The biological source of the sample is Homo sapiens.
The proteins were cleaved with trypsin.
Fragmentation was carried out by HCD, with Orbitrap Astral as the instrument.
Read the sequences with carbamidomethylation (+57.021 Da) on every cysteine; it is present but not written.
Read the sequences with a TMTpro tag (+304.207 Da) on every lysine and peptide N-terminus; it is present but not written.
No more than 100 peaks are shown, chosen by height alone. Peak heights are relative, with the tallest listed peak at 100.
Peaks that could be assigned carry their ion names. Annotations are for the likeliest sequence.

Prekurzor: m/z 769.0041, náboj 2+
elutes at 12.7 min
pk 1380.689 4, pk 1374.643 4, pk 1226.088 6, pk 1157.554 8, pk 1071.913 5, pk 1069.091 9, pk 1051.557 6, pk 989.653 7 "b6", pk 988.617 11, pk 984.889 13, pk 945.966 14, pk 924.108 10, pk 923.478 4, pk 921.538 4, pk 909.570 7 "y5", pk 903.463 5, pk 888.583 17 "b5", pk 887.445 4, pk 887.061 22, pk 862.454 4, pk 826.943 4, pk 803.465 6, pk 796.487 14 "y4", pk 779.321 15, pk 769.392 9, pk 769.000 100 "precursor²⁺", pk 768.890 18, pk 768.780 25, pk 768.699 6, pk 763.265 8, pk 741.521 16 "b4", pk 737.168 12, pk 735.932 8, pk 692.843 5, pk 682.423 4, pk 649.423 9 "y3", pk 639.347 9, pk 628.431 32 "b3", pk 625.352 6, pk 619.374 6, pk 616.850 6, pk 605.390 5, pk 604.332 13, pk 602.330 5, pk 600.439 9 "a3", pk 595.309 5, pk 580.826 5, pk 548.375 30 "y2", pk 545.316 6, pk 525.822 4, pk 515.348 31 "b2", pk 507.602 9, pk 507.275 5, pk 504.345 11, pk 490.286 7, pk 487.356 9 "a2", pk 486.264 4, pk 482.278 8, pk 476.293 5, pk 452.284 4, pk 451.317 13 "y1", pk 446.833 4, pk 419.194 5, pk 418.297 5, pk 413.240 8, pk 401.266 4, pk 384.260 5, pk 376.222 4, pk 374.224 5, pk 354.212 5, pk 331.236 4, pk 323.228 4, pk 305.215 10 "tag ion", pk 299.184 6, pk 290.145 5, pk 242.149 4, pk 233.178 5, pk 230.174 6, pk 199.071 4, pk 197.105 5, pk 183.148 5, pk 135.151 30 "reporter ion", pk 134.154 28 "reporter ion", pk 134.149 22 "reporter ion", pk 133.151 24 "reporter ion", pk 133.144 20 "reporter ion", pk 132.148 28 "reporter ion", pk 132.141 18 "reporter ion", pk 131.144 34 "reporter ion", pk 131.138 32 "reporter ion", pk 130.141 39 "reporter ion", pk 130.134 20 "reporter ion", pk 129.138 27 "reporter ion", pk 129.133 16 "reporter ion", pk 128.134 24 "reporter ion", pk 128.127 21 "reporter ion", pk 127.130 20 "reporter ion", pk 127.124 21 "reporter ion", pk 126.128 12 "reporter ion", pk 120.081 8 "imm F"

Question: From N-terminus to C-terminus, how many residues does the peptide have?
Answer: Its length is 8 residues.

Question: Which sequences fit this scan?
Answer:
#1 PLIIFTPK	99%

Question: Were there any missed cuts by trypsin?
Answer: No missed cleavages.

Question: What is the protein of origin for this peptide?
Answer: 2-oxoglutarate dehydrogenase-like, mitochondrial (OGDHL, Q9ULD0), residues 839 to 846 (not unique: other genes encoding it, 1).